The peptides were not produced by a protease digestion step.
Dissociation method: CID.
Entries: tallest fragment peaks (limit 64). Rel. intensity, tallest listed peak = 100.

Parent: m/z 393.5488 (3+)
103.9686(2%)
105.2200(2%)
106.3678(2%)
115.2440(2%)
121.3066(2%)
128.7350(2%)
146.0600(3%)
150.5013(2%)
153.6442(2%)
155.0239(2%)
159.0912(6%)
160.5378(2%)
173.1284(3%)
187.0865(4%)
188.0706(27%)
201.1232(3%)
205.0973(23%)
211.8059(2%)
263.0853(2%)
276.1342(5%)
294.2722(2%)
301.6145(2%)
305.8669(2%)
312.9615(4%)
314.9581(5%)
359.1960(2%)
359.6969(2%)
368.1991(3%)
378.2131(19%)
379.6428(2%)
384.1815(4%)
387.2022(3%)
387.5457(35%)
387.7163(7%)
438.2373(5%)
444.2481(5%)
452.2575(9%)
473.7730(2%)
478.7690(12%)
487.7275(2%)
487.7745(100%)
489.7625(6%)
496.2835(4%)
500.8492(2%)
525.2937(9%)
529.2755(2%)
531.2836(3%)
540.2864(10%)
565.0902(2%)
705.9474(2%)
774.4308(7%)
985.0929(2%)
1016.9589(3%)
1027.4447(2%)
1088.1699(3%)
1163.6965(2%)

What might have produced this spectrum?
VTKDGRVFAW 99%

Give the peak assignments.
159.0912 imm. W, 173.1284 a2+, 187.0865 y1-H2O+, 201.1232 b2+, 205.0973 y1+, 276.1342 y2+, 368.1991 y6++, 387.5457 precursor-H2O+++, 444.2481 b4+, 452.2575 b8++, 478.7690 b9-H2O++, 487.7745 b9++, 489.7625 y8++, 531.2836 y9-H2O++, 540.2864 y9++

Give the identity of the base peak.
The m/z 487.7745 peak is b9++, meaning the first 9 residues (VTKDGRVFA), charge 2+.

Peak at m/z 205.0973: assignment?
The peak at m/z 205.0973 is the ion y1+, which here means the last residue (W), charge 1+.

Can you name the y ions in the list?
y1, y2, y6, y8 and y9.